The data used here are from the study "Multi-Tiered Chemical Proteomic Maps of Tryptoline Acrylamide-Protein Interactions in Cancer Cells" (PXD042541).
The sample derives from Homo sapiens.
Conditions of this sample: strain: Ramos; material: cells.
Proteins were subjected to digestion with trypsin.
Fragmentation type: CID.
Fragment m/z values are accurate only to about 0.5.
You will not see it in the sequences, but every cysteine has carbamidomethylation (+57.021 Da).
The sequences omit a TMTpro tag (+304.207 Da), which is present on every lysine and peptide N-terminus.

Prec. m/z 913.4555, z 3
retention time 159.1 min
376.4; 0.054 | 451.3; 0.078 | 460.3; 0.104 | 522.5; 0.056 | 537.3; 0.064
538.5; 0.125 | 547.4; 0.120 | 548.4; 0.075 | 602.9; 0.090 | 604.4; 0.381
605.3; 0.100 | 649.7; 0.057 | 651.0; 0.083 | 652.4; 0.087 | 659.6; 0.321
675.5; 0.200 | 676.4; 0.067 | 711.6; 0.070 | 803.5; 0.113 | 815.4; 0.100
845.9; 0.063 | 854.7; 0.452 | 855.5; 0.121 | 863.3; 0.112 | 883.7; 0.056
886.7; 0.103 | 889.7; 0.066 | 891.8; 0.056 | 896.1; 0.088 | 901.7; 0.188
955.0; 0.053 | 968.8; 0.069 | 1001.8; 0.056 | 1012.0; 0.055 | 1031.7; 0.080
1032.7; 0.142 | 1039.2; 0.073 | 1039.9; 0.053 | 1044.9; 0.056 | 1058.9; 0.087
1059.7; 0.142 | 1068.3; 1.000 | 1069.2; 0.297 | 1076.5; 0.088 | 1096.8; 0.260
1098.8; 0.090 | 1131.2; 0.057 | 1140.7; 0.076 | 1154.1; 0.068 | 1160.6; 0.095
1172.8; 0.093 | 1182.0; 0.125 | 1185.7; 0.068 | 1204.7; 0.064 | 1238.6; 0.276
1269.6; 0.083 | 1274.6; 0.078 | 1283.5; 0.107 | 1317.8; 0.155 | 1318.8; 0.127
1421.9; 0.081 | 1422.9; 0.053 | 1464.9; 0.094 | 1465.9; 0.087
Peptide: AFEYNM[Oxidation]QIFNELDQAGSTLAR (near certain)
Mods: oxidation on M6 | Formula: C114[13C]7H185N29[15N]2O39S | Monoisotopic mass: 2737.3342 Da | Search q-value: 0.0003 | Species: Homo sapiens | Observed mass: 2737.345 Da
What each peak is: b15(2+) at 1068.3; b11(2+) at 854.7; y6 at 604.4; b8(2+) at 659.6; b16(2+) at 1096.8; y7 at 675.5; b8 at 1317.8; b14(2+) at 1032.7; b8 M+1 at 1318.8; y20(2+) or b18-H2O(2+) at 1182.0; y5 at 547.4; y8 at 803.5; y4 at 460.3; y6 M+1 at 605.3; b4 at 815.4; y11 at 1160.6; b9 at 1464.9; b7(2+) at 602.9; b6 at 1076.5; b3 at 652.4; b9 M+1 at 1465.9; y10 at 1031.7; y12 at 1274.6; y13(2+) at 711.6; b13(2+) at 968.8; y7 M+1 at 676.4; b7 at 1204.7; b17-H2O(2+) at 1131.2; b1 at 376.4